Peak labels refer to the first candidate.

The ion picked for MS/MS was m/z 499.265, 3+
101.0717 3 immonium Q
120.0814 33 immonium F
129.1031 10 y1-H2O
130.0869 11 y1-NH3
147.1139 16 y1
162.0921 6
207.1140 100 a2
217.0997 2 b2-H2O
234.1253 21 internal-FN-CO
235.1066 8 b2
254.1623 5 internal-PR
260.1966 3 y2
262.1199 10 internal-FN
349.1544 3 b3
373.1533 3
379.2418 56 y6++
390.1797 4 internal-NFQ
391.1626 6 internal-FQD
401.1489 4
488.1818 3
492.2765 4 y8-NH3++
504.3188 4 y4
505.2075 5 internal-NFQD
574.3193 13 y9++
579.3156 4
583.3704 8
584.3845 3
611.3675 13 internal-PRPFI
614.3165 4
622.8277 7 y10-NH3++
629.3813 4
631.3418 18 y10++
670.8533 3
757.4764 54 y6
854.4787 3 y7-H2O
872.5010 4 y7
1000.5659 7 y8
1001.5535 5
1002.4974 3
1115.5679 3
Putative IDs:
  SFNFQDPRPFIK: near certain
Modified residues: none; Formula: C71H102N18O18; Calculated monoisotopic mass: 1494.7619 Da; Backbone bonds with an ion: 8 of 11; Order taken from the database: S1-F2, P7-R8, P9-F10

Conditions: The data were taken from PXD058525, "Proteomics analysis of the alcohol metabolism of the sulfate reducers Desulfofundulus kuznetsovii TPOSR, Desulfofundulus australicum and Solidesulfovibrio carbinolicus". The sample: material: cells; genotype: wild type; treatment: electron donor: methanol; dose: 20 mM; medium: sulfate basal medium with cobalt and vitamin B12; time: mid-exponential phase. The peptides come from proteins digested with trypsin. Spectra from Orbitrap Exploris 480, fragmentation method HCD.